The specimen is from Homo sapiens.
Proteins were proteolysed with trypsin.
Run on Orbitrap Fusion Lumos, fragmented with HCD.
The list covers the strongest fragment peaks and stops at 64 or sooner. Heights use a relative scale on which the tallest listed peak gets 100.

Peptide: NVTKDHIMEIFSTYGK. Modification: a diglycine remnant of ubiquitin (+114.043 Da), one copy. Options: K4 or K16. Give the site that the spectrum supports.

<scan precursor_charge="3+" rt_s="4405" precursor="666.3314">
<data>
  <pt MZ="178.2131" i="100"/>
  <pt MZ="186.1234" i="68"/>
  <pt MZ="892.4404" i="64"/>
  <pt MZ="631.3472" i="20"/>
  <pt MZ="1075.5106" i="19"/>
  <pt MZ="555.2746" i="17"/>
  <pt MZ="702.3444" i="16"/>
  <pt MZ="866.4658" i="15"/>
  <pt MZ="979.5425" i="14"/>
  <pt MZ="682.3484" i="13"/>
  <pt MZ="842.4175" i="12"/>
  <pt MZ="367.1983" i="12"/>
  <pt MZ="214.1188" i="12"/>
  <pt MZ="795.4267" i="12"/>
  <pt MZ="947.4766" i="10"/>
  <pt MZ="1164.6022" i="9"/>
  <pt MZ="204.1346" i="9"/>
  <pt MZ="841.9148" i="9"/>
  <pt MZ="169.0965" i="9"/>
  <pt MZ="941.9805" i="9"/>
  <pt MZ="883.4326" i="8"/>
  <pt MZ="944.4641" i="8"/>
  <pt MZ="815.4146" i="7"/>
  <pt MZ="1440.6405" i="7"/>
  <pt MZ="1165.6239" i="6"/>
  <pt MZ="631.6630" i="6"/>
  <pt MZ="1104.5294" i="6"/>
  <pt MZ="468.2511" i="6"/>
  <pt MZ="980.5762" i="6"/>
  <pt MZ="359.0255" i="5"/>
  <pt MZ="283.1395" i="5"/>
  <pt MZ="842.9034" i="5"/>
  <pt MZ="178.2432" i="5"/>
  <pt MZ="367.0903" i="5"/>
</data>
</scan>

The signal assigned to y5 at 555.2746, y6 at 702.3444 and y9 at 1075.5106 is compatible with K4 and not with K16. The site is K4, and the peptide is written NVTK[+114.0429]DHIMEIFSTYGK.

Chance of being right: 99%
Assignments: 186.1234 [a2], 892.4404 [y14++], 1075.5106 [y9], 555.2746 [y5], 702.3444 [y6], 842.4175 [y13++ isotope], 367.1983 [y3], 214.1188 [b2], 204.1346 [y2], 841.9148 [y13++], 941.9805 [y15++], 883.4326 [y14-H2O++], 944.4641 [y8], 468.2511 [y4]